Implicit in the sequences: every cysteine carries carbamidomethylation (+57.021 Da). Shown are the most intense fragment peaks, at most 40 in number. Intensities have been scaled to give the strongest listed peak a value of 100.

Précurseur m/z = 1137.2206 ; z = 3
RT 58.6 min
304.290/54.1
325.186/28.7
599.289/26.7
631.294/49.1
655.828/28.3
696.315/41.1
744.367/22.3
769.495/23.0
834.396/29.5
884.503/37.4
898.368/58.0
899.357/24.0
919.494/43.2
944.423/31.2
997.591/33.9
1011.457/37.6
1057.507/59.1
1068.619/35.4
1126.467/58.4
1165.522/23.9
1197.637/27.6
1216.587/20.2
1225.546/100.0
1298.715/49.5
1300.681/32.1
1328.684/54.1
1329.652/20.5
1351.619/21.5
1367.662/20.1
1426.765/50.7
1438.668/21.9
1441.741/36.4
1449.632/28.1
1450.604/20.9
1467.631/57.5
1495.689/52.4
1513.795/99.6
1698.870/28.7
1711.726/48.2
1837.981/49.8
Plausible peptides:
1. REEGQMNVIGTLLGTVSEGNVVDISDCFVDR (90%)
Molecular formula: C142H233N41O52S2 | Calculated monoisotopic mass: 3408.6290 Da | Mass error: +3.2 ppm | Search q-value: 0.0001 | Organism: Toxoplasma gondii | Neutral mass: 3408.640 Da
Labelled peaks:
y5 696.315
y7 +SD 898.368
y8 +I 1011.457
y9 +D 1126.467
y10 +V 1225.546
y12 +NV 1438.668
y13 +G 1495.689
y15 +SE 1711.726
b8 944.423
b9 +I 1057.507
b12 +GTL 1328.684
b13 +L 1441.741
b16 +GTV 1698.870
b11-H2O^2+ 599.289
b12-H2O^2+ 655.828

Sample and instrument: Sample source (organism): Toxoplasma gondii GT1. The sample: material: tachyzoites. Digested with trypsin. These spectra were measured on Q Exactive.